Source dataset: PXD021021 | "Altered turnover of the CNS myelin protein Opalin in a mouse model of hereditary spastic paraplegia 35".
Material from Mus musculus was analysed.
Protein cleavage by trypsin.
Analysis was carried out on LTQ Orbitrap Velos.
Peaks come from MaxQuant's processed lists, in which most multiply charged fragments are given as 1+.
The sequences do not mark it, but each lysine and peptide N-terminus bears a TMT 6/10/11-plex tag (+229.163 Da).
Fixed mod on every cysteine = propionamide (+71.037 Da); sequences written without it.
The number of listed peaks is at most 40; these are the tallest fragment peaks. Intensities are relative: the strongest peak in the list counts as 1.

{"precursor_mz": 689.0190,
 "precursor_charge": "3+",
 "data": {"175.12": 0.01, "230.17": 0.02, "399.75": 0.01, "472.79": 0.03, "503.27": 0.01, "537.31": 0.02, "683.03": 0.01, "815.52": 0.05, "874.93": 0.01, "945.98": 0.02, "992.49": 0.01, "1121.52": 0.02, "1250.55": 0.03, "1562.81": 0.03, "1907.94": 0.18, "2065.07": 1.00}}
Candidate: SADCSVEEEPWKR
Confidence: secure
Chemical formula: C83[13C]8H143N21[15N]2O29S
Monoisotopic mass: 2064.0352 Da
Precursor mass error: -0.0 ppm
Bonds covered: 6 of 12
Protein: Excitatory amino acid transporter 2 (Slc1a2, P43006)
Residues: 558-570
Taxon: Mus musculus
Order not fixed by the main ion series: A2-D3, C4-E7, P10-K12
Peaks accounted for: 175.12 y1+, 230.17 cleaved tag, 399.75 y4-NH3++, 472.79 y5++, 503.27 b3+, 537.31 y6++, 683.03 precursor-H2O+++, 815.52 y4+, 874.93 y12++, 945.98 b12++, 992.49 b7+, 1121.52 b8+, 1250.55 b9+, 1562.81 y10+, 2065.07 precursor+